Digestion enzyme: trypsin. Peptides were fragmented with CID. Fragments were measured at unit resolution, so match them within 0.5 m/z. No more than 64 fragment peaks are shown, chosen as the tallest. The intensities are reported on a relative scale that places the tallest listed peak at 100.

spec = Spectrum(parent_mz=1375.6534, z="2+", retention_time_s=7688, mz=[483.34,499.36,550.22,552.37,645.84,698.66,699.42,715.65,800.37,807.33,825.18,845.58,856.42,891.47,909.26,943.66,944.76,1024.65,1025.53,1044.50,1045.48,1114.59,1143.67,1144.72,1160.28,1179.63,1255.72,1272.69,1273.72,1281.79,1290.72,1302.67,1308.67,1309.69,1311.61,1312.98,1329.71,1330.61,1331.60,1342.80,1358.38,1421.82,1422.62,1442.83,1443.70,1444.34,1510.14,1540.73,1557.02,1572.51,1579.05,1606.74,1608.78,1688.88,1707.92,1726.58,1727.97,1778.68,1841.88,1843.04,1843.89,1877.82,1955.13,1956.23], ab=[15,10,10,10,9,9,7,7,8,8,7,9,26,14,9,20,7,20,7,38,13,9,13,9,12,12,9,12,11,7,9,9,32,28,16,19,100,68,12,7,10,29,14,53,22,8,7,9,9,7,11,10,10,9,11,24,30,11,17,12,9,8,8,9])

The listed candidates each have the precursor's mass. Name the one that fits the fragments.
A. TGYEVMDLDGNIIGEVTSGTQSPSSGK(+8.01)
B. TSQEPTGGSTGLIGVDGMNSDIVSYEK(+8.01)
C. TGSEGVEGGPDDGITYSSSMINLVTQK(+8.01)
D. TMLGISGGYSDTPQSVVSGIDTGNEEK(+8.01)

Best fit: A
Per candidate, the matched b and y ions number 17 for A, 4 for B, 3 for C and 3 for D.

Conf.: confident, 99%
Peak labels:
y5: 483.34
b5: 550.22
y6-H2O: 552.37
y7: 698.66
y9: 856.42
b8-H2O: 891.47
b8: 909.26
y10: 943.66
y10 isotope: 944.76
b9: 1024.65
b9 isotope: 1025.53
y11: 1044.50
y11 isotope: 1045.48
y12: 1143.67
y12 isotope: 1144.72
y13-NH3: 1255.72
y13: 1272.69
y13 isotope: 1273.72
b12-H2O: 1290.72
b12: 1308.67
b12 isotope: 1309.69
y14-H2O: 1311.61
y14: 1329.71
y14 isotope: 1330.61
b13: 1421.82
y15: 1442.83
y15 isotope: 1443.70
b16-H2O: 1688.88
y19: 1841.88
y19 isotope: 1843.04
b18-NH3: 1877.82
y20: 1955.13
y20 isotope: 1956.23